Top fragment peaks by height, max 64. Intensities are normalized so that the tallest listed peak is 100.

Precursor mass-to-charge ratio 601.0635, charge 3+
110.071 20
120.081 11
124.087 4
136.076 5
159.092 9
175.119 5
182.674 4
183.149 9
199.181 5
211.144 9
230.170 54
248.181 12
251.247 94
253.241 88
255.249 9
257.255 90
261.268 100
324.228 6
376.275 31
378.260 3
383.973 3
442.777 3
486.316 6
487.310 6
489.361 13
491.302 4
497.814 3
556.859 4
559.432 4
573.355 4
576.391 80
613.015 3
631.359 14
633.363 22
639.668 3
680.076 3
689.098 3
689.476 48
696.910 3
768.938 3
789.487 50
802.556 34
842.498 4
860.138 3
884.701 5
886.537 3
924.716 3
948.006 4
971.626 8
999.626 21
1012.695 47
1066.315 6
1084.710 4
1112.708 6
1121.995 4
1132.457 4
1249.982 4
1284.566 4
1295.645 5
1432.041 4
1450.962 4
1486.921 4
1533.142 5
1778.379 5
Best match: [TMT6plex]-K[TMT6plex]SDPILISLK[TMT6plex] - 99%
Formula: C75[13C]12H152N15[15N]3O21
Mass error: -0.4 ppm
Intensity explained: 40%
Backbone bonds with an ion: 7 of 9
Species: Mytilus galloprovincialis
Observed mass: 1800.169 Da
Peak labels: 576.39 = y(3), 230.17 = tag ion, 789.49 = b(3), 689.48 = y(4), 1012.70 = y(7), 802.56 = y(5), 376.28 = y(1), 999.63 = b(5), 489.36 = y(2), 971.63 = a(5), 1112.71 = b(6), 324.23 = int. PIL, 556.86 = b(6)(2+), 1084.71 = a(6), 559.43 = a(1), 886.54 = b(4)

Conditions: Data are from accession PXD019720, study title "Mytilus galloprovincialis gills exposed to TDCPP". Origin (species): Mytilus galloprovincialis. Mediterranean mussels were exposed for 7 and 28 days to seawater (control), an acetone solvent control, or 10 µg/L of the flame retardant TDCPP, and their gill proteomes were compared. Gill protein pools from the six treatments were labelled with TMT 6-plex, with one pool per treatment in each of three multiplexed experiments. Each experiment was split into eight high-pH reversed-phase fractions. Digest: trypsin. The experiment used LTQ Orbitrap Elite as its mass spectrometer.